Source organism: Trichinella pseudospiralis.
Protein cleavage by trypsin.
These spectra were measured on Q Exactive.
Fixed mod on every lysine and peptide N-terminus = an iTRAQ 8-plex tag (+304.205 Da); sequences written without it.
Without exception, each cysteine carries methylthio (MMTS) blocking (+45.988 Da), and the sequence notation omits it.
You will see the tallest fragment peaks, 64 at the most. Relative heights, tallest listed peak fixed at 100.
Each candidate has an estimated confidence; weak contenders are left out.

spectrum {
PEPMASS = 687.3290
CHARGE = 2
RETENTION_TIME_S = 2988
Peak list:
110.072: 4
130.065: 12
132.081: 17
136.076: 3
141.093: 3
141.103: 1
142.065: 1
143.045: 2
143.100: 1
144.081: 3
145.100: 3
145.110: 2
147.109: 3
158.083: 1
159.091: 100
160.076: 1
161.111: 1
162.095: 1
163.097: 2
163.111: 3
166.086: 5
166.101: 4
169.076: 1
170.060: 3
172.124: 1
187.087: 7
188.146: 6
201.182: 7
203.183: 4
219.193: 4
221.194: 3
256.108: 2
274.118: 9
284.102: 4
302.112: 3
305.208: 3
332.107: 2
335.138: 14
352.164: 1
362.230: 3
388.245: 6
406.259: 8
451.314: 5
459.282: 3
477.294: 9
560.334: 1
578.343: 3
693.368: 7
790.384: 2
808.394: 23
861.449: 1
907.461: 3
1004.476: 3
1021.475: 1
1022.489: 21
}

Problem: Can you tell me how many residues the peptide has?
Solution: It contains 9 residues.

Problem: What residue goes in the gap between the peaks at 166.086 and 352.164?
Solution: A gap of 186.078 fits tryptophan (W), residue mass 186.079.

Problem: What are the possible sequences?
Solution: TATDDVDWF
Confidence in the match: 0.99

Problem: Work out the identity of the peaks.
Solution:
| m/z | ion |
|---|---|
| 166.086 | y1 |
| 352.164 | y2 |
| 406.259 | b1 |
| 477.294 | b2 |
| 578.343 | b3 |
| 693.368 | b4 |
| 808.394 | b5 |
| 907.461 | b6 |
| 1022.489 | b7 |
| 459.282 | b2-18 |
| 560.334 | b3-18 |
| 790.384 | b5-18 |
| 1004.476 | b7-18 |
| 274.118 | internal-DW-28 |
| 302.112 | internal-DW |
| 332.107 | internal-TDD |
| 159.091 | immonium W |

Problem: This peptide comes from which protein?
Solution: 38 kDa excretory/secretory protein (Q8MTB3), residues 29 to 37; it is shared, with other genes numbering 1.

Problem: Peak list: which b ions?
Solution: b1, b2, b3, b4, b5, b6 and b7.

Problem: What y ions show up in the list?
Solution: y1 and y2.